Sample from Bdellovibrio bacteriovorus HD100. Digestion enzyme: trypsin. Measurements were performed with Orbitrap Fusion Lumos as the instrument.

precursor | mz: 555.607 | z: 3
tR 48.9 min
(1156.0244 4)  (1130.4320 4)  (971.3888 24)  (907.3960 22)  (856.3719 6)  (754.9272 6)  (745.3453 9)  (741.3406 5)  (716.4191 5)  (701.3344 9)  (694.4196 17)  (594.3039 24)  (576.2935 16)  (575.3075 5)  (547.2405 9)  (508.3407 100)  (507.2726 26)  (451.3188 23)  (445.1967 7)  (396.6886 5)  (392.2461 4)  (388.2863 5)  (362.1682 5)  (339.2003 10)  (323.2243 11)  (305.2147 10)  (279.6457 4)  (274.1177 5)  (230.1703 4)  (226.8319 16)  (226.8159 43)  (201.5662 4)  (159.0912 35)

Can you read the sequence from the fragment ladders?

Given a precursor m/z of 555.607 and a charge of 3+, the neutral mass equals 1663.799 Da.

y ladder from the C-terminus, baseline water + proton = 19.018:
y1 451.3188: +432.3010 = K(+304.21)
y2 508.3407: +57.0219 = G
y3 694.4196: +186.0789 = W
From the final y ion to the whole peptide (MH+): 970.39 = a gap that this step does not resolve

b ladder, starting at 1.007 for a proton, read from the N-terminus:
b1 392.2461: +391.2388 = S with the terminal +304.21
b2 507.2726: +115.0265 = D
b3 594.3039: +87.0313 = S
b4 741.3406: +147.0367 = M(+15.99)
b5 856.3719: +115.0313 = D
b6 971.3888: +115.0169 = D
From the final b ion to the whole peptide (MH+ minus water): 675.41 = a gap that this step does not resolve

It matches (tmtpro)-SDSM(ox)DDWGK(tmtpro), which is 1663.801 Da by calculation.

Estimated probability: 99%
Annotation: 451.32 y1 | 508.34 y2 | 694.42 y3 | 392.25 b1 | 507.27 b2 | 594.30 b3 | 741.34 b4 | 856.37 b5 | 971.39 b6 | 339.20 y3-NH3++ | 576.29 b3-H2O | 907.40 b6-CH4SO | 159.09 W immonium | 305.21 tag ion